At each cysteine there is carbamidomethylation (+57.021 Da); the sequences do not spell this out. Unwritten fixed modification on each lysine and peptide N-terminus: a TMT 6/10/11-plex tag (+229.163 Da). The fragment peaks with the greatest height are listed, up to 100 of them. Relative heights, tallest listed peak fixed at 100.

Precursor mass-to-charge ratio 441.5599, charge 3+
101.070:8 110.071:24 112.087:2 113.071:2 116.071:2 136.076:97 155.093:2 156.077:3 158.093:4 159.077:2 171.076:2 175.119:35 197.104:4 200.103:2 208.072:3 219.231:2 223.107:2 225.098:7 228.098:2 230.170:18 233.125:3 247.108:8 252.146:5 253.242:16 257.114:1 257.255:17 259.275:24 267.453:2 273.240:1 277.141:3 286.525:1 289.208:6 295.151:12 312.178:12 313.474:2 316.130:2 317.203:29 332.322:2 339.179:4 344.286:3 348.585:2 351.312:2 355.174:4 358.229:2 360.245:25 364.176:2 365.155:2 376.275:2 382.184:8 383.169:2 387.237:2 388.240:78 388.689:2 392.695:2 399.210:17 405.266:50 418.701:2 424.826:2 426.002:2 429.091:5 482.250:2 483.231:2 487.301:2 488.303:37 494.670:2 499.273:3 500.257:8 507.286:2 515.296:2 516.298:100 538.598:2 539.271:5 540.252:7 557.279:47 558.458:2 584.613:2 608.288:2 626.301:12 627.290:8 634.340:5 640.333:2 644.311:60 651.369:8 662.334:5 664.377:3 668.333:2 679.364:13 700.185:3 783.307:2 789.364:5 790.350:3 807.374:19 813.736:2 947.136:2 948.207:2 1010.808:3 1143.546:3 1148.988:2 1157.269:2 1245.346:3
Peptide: SAQYSGTSHR (0.99)
Elemental formula: C52[13C]4H88N17[15N]O19; Bonds covered: 9 of 9; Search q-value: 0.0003; Source protein: Uncharacterized protein (MGAL_10B077145, A0A8B6GH77); Neutral mass: 1321.658 Da
Ion assignments:
175.119  y1
312.178  y2
399.210  y3
500.257  y4
557.279  y5
644.311  y6
807.374  y7
317.203  b1
388.240  b2
516.298  b3
679.364  b4
158.093  y1-NH3
295.151  y2-NH3
382.184  y3-NH3
482.250  y4-H2O
483.231  y4-NH3
539.271  y5-H2O
540.252  y5-NH3
626.301  y6-H2O
627.290  y6-NH3
789.364  y7-H2O
790.350  y7-NH3
499.273  b3-NH3
662.334  b4-NH3
289.208  a1
360.245  a2
488.303  a3
651.369  a4
159.077  int GT
197.104  int SH-CO
200.103  int AQ
225.098  int SH
383.169  int GTSH
101.070  imm(Q)
110.071  imm(H)
112.087  imm(R-NH3)
136.076  imm(Y)
230.170  intact tag

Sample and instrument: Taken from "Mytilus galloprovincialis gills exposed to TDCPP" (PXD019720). Sampled organism(s): Mytilus galloprovincialis. Cleaved with trypsin. Spectrometer: LTQ Orbitrap Elite.